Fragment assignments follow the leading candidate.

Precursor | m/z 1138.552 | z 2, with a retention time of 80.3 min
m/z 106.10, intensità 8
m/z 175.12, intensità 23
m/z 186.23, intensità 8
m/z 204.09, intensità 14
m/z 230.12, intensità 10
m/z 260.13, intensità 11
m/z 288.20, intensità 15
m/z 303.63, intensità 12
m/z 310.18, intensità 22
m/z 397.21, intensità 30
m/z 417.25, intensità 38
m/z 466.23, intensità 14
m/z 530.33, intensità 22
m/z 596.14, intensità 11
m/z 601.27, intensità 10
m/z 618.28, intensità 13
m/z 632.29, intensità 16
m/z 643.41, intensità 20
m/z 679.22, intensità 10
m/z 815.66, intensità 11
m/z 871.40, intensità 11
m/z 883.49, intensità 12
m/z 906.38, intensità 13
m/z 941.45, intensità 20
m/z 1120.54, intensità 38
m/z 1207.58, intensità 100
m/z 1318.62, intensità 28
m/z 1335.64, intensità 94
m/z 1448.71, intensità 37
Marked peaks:
175.12 y1+
288.20 y2+
417.25 y3+
530.33 y4+
643.41 y5+
1120.54 y9+
1207.58 y10+
1335.64 y11+
1448.71 y12+
310.18 b3+
397.21 b4+
941.45 b9+
1318.62 y11-NH3+
466.23 b5-H2O+
Putative peptide: (-17.03)-QVVSSSEQLQSC(+45.99)QAEIIELR (prob. 0.99)
Elemental formula: C94H158N26O35S2 | Calculated mass: 2275.0824 Da | Matched intensity: 75% | Bond coverage: 11 of 19 | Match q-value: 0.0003 | Order not shown by the fragments: Q1-V3, S5-Q8, C12-E15

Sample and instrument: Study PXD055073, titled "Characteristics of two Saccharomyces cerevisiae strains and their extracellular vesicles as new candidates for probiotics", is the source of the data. The sample comes from Saccharomyces cerevisiae. Sample conditions: material: extracellular vesicles. Proteins were subjected to digestion with trypsin. Instrument of acquisition: Q Exactive.